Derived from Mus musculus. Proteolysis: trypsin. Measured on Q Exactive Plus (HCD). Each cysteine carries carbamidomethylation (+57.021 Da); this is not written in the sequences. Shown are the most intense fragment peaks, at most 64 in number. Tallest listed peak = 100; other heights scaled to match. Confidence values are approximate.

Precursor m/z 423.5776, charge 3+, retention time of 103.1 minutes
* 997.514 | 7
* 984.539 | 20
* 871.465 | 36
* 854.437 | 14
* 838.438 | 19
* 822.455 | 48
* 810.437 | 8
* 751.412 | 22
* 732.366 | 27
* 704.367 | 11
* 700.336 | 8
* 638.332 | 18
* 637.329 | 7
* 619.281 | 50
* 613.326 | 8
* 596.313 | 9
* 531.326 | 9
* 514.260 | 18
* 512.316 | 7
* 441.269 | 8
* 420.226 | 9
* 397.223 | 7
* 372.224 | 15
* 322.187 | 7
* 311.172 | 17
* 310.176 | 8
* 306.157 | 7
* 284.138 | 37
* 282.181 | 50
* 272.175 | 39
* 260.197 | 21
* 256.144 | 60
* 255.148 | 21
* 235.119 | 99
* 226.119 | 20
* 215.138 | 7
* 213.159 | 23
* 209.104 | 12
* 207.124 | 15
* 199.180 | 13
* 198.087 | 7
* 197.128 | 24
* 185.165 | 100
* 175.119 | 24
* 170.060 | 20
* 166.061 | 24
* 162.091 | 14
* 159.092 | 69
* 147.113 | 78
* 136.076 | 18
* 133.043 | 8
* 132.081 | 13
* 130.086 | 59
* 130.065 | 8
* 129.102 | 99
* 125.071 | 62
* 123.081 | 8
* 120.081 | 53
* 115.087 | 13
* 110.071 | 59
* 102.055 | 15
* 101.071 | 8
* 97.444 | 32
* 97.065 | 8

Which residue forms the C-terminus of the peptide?
K, that is, lysine.

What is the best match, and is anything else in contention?
LVPHAIAFCLK
Match confidence: 0.99

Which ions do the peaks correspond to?
147.113 [y1] | 260.197 [y2] | 420.226 [y3] | 638.332 [y5] | 751.412 [y6] | 822.455 [y7] | 213.159 [b2] | 129.102 [y1-H2O] | 130.086 [y1-NH3] | 185.165 [a2] | 306.157 [internal PHA] | 322.187 [internal HAI] | 110.071 [imm(H)] | 120.081 [imm(F)] | 133.043 [imm(C(cam))]

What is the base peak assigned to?
The peak at m/z 185.165 is the ion a2, which here means the first 2 residues (LV), charge 1+, minus CO.

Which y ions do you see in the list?
y1, y2, y3, y5, y6 and y7.

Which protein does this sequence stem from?
Isoform 5 of Calmodulin-regulated spectrin-associated protein 3 (Camsap3, Q80VC9-5), residues 216 to 226.